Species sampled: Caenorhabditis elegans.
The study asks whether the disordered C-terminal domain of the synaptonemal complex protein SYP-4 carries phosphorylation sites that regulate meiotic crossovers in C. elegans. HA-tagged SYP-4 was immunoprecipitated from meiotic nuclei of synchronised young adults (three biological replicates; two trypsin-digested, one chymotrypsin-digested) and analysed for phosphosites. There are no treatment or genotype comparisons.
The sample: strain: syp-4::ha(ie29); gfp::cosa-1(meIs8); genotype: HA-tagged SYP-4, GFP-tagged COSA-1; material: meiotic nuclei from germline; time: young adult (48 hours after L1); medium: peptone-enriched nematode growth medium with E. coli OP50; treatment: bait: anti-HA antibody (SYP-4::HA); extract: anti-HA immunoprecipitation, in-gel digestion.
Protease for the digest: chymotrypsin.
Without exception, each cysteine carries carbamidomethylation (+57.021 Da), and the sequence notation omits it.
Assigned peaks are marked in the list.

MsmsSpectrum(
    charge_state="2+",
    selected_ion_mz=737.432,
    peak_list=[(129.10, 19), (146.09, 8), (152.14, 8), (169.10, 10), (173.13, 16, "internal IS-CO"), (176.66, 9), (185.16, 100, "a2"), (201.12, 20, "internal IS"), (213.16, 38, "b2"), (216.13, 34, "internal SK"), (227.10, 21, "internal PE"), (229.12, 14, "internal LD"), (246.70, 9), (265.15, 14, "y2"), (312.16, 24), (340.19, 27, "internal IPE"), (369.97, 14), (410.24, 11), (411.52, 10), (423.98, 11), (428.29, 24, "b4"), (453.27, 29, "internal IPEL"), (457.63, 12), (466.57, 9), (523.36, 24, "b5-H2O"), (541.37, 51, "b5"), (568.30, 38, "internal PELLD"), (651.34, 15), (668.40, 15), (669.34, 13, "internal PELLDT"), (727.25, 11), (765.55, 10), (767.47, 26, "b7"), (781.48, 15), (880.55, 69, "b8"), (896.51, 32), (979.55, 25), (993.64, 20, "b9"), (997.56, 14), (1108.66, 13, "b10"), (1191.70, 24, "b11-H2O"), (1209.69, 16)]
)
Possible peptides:
  VISKIPELLDTVF (near certain, 99%)
Molecular formula: C70H116N14O20; Calculated monoisotopic mass: 1472.8490 Da; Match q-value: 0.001; From protein: Long chain fatty acid elongase 5 (elo-5, Q20300); Residues: 111-123; Taxon: Caenorhabditis elegans